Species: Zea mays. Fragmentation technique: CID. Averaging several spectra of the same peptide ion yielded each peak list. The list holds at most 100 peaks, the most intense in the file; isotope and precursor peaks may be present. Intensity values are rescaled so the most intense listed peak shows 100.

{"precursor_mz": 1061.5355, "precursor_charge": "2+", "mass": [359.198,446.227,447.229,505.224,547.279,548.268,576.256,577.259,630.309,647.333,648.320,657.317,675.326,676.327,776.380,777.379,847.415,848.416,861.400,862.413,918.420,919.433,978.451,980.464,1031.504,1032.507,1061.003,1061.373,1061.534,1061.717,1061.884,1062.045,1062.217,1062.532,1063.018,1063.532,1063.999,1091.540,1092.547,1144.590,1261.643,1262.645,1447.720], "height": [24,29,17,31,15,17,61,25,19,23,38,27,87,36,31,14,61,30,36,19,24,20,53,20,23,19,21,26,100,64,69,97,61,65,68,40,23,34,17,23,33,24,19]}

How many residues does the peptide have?
Residues: 19.

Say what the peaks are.
359.198 y3, 446.227 y4, 447.229 y4+i, 505.224 b4, 547.279 y5, 548.268 a5, 576.256 b5, 577.259 b5+i, 630.309 y6-H2O, 647.333 a6, 648.320 y6, 657.317 b6-H2O, 675.326 b6, 676.327 b6+i, 776.380 y7, 777.379 y7+i, 847.415 y8, 848.416 y8+i, 861.400 b7, 862.413 b7+i, 918.420 b8, 919.433 b8+i, 978.451 y9, 1031.504 b9, 1032.507 b9+i, 1061.534 prec²⁺, 1062.045 prec²⁺+i, 1062.532 prec²⁺+2i, 1063.018 prec²⁺+3i, 1091.540 y10, 1092.547 y10+i, 1144.590 b10, 1261.643 y12, 1262.645 y12+i, 1447.720 y13

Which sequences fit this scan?
1. EFVEAVWGLLMAQTTSPSR [0.99]

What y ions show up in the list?
y3, y4, y5, y6, y7, y8, y9, y10, y12 and y13.

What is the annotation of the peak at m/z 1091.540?
At m/z 1091.540 the ion is y10, which denotes the last 10 residues (LMAQTTSPSR), charge 1+.

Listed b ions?
b4, b5, b6, b7, b8, b9 and b10.